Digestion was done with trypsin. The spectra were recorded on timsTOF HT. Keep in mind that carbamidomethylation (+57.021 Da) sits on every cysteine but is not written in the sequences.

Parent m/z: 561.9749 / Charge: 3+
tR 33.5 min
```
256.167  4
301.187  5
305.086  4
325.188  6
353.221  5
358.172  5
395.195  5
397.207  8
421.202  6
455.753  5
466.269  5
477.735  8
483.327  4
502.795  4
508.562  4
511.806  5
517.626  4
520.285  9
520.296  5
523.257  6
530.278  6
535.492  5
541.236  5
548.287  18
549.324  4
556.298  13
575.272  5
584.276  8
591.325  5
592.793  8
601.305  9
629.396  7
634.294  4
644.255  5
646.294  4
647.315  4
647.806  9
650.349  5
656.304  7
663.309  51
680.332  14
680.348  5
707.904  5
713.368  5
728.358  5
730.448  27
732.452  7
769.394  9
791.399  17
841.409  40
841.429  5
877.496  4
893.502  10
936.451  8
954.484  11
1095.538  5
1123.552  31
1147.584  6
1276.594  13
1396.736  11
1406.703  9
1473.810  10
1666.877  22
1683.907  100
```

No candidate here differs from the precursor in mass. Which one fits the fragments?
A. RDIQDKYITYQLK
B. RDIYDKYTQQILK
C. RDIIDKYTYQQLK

Answer: B

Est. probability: 99%
Ions assigned:
- internal TQQ, 358.172
- b7^2+, 477.735
- y4-H2O, 483.327
- y8-NH3^2+, 502.795
- a4, 520.285
- b4-H2O, 530.278
- b4, 548.287
- parent-NH3^3+, 556.298
- y5, 629.396
- b5-NH3, 646.294
- b10-H2O^2+, 647.315
- b10-NH3^2+, 647.806
- y10^2+, 650.349
- b5, 663.309
- y6, 730.448
- b12^2+, 769.394
- b6, 791.399
- y7, 893.502
- b7-H2O, 936.451
- b7, 954.484
- b11-H2O, 1406.703
- parent, 1683.907